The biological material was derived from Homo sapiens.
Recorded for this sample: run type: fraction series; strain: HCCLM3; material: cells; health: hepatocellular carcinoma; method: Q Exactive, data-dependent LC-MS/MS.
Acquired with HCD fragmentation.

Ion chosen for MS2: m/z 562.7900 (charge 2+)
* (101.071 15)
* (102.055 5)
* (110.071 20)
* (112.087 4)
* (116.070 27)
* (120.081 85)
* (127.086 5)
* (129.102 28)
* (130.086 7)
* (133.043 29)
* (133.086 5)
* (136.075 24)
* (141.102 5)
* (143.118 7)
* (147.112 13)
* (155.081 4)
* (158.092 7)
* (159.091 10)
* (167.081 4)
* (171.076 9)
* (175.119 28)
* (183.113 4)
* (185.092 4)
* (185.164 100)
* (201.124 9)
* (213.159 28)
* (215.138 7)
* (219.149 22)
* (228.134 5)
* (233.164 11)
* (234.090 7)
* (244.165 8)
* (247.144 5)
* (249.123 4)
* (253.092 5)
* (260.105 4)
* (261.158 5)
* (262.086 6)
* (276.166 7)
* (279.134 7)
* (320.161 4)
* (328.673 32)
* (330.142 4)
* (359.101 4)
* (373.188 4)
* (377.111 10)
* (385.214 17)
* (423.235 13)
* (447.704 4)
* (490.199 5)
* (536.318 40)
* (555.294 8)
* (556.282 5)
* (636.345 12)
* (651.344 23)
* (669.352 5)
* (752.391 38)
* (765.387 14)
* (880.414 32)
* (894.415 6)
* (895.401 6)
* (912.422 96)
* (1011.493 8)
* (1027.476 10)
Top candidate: LVC(cam)TDLFTR
Confidence in the match: firm, 99%
PTMs: carbamidomethylation on C3 | Formula: C49H81N13O15S | Theoretical neutral mass: 1123.5696 Da | Mass error: -3.7 ppm | Cleavages seen: 8 of 8 | From protein: Probable ATP-dependent RNA helicase DDX6 (DDX6, P26196) | Residues: 388-396 | Organism: Homo sapiens | Observed mass: 1123.565 Da
Assignments:
* 112.087 = immonium R-NH3
* 120.081 = immonium F
* 133.043 = immonium C(cam)
* 158.092 = y1-NH3+
* 175.119 = y1+
* 185.164 = a2+
* 213.159 = b2+
* 233.164 = int(LF-CO)
* 234.090 = int(C(cam)T-CO)
* 249.123 = int(FT)
* 260.105 = int(VC(cam))
* 261.158 = int(LF)
* 262.086 = int(C(cam)T)
* 276.166 = y2+
* 359.101 = int(C(cam)TD-H2O)
* 373.188 = b3+
* 377.111 = int(C(cam)TD)
* 423.235 = y3+
* 490.199 = int(C(cam)TDL)
* 536.318 = y4+
* 651.344 = y5+
* 752.391 = y6+
* 894.415 = y7-H2O+
* 895.401 = y7-NH3+
* 912.422 = y7+
* 1011.493 = y8+